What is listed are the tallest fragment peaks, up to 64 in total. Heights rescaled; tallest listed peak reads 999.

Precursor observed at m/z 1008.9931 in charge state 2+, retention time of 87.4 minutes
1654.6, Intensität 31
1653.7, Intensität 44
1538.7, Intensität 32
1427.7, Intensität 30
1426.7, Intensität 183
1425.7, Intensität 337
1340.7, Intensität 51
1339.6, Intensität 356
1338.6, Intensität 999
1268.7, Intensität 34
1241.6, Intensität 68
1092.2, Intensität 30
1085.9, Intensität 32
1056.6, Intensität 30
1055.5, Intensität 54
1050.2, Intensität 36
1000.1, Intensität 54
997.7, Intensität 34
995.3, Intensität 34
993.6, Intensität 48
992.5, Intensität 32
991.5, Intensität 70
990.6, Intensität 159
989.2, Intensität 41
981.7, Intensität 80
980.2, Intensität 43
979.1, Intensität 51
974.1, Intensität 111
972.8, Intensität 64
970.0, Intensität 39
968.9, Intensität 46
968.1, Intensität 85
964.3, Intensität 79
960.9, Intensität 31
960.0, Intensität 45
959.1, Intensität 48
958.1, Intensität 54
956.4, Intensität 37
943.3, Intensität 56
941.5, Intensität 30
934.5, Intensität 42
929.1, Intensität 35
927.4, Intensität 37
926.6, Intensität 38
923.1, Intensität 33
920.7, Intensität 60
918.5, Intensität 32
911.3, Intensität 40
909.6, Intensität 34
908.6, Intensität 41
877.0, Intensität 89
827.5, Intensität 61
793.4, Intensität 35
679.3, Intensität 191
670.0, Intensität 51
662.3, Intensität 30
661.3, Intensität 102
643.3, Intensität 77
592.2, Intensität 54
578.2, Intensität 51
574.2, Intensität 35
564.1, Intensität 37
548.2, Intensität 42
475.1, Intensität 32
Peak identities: 793.4 = y7, 908.6 = y8 +D, 1055.5 = y9 +F, 1241.6 = y11 +GE, 1338.6 = y12 +P, 670.0 = y12 2+, 1425.7 = y13 +S, 1538.7 = y14 +L, 1653.7 = y15 +D, 827.5 = y15 2+, 877.0 = y16 2+ +V, 592.2 = b5, 679.3 = b6 +S, 574.2 = b5-H2O, 661.3 = b6-H2O, 934.5 = a9, 1000.1 = parent-H2O 2+, 1056.6 = y9 isotope, 1339.6 = y12 isotope, 1426.7 = y13 isotope, 1654.6 = y15 isotope
Best candidate: TYVDLSPGEFDSFADILK
ID confidence: very strong, 99%
Theoretical neutral mass: 2015.9728 Da

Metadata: Proteolysis: trypsin. Fragmentation: CID. Fragments were measured at unit resolution, so match them within 0.5 m/z.